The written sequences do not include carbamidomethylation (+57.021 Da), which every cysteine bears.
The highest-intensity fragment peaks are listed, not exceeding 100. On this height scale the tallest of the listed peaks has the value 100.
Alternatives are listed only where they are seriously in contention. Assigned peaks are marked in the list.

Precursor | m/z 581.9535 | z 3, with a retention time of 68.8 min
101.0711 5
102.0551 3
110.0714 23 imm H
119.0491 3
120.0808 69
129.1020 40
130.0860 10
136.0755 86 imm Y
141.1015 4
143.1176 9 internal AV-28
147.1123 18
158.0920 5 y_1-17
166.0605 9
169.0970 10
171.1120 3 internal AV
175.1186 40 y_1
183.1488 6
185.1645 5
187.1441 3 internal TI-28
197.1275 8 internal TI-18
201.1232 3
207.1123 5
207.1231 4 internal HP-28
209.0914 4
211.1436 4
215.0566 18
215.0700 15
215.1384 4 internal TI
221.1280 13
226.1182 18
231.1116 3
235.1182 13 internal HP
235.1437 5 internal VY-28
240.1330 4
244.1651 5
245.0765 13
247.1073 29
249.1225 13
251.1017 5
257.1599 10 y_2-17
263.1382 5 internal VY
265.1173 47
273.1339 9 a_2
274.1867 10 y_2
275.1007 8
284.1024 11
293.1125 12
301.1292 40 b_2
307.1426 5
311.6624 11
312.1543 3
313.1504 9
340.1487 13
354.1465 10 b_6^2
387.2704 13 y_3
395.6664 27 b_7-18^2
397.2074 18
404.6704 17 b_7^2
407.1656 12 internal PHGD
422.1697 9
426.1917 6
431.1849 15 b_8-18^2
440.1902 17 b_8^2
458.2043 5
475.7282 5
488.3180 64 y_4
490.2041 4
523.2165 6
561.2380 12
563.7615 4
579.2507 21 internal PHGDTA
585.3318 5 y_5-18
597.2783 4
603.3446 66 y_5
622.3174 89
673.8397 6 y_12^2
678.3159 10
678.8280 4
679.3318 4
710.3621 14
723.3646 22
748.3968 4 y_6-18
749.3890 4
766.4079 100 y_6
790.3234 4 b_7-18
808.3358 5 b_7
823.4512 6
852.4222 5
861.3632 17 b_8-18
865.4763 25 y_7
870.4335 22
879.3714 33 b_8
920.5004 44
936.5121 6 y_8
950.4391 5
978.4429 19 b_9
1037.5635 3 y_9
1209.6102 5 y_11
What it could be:
* YHPHGDTAVYDTIVR (confidence 99%)
Molecular formula: C78H114N22O24
Calculated monoisotopic mass: 1742.8376 Da
Intensity explained: 50%
Bond coverage: 12 of 14
Observed mass: 1742.839 Da

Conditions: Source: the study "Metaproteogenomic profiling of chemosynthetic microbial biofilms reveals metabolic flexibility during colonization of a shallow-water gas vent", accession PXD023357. Sample details: organism: microbial mat metagenome (Epsilon- and Gammaproteobacteria); material: filamentous microbial biofilm; setting: shallow-water marine gas vent, about 3 m depth; extract: total protein, Laemmli buffer and urea, in-gel trypsin digest; method: label-free nanoLC-MS/MS, C18, Q Exactive HF, data-dependent acquisition. The digestion used trypsin.